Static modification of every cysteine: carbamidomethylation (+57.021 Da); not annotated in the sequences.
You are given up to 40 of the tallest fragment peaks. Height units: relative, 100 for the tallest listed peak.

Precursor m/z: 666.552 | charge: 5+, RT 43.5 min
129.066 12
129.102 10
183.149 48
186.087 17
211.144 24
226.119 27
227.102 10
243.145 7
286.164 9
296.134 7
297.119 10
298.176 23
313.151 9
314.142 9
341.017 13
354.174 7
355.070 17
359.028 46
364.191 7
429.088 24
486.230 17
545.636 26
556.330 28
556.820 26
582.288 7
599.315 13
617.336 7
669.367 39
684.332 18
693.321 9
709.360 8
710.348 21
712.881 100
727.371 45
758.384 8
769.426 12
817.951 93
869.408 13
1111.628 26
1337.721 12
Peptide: NKENLQPQSSGVQGQVPISPEPLQRPEMLK [0.90]
Molecular formula: C143H238N42O47S; Monoisotopic mass: 3327.7245 Da; Matched intensity: 71%; Source protein: CUE domain-containing protein 2 (CUEDC2, Q9H467); Measured neutral mass: 3327.724 Da
Assignments: 129.102 [y1-18]; 183.149 [int PI-28]; 186.087 [int QG]; 211.144 [int PI]; 226.119 [b2-17]; 227.102 [int PE]; 243.145 [b2]; 298.176 [int PIS]; 313.151 [int PQS]; 354.174 [b3-18]; 364.191 [b6(2+)]; 486.230 [b4]; 545.636 [y14(3+)]; 582.288 [b5-17]; 599.315 [b5]; 617.336 [y5]; 669.367 [y11(2+)]; 709.360 [b6-18]; 710.348 [b6-17]; 712.881 [y12(2+)]; 727.371 [b6]; 769.426 [y13(2+)]; 817.951 [y14(2+)]; 1111.628 [y9]; 1337.721 [y11]

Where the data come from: Species sampled: Homo sapiens. The digest was prepared with trypsin. Ion dissociation was performed by HCD.